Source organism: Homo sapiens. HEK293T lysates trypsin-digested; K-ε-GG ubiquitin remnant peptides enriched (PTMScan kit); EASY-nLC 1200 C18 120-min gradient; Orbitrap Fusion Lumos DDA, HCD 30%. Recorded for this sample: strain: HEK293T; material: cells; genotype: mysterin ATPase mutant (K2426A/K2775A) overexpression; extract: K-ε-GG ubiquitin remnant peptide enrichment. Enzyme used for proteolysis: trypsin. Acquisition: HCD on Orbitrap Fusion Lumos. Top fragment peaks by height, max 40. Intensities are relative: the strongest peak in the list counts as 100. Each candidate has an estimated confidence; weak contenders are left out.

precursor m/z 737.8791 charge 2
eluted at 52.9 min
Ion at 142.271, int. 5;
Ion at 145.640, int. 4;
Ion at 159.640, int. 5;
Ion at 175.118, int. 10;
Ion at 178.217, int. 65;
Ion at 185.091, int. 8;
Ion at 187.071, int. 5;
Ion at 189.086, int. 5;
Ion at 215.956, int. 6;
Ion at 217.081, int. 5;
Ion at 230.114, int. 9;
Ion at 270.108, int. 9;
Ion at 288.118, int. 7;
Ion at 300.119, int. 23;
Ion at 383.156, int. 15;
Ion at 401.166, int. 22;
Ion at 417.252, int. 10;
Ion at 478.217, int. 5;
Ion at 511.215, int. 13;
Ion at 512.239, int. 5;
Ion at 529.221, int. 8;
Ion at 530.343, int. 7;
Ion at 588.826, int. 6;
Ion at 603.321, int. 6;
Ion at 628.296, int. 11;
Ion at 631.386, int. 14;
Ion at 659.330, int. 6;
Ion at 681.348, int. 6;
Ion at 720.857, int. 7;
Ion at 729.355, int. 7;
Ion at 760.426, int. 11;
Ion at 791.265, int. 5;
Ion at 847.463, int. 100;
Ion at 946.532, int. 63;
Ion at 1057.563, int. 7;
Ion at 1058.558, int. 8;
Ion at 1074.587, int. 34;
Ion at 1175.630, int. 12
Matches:
- (ac)-AADTQVSETLK(gg)R [almost certain]
PTMs: acetylation on the N-terminus and a diglycine remnant of ubiquitin on K11
Molecular formula: C60H103N19O24
Monoisotopic mass: 1473.7423 Da
Error: +0.9 ppm
Share of listed intensity explained: 78%
Backbone bonds with an ion: 11 of 11
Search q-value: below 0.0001
Source protein: Stalled ribosome sensor GCN1 (GCN1, Q92616)
Location: 2-13
Measured neutral mass: 1473.744 Da
Order not shown by the fragments: none
Interpreted peaks:
y1 175.118
y2 417.252
y3 530.343
y4 631.386
y5 760.426
y6 847.463
y7 946.532
y8 1074.587
y9 1175.630
y11++ 681.348
b2 185.091
b3 300.119
b4 401.166
b5 529.221
b6 628.296
y8-NH3 1057.563
b4-H2O 383.156
b5-H2O 511.215
parent-NH3++ 729.355
internal AD 187.071
internal DT-CO 189.086
internal DT 217.081
internal TQ 230.114
internal ADT-H2O 270.108
internal ADT 288.118
y8-NH3 isotope 1058.558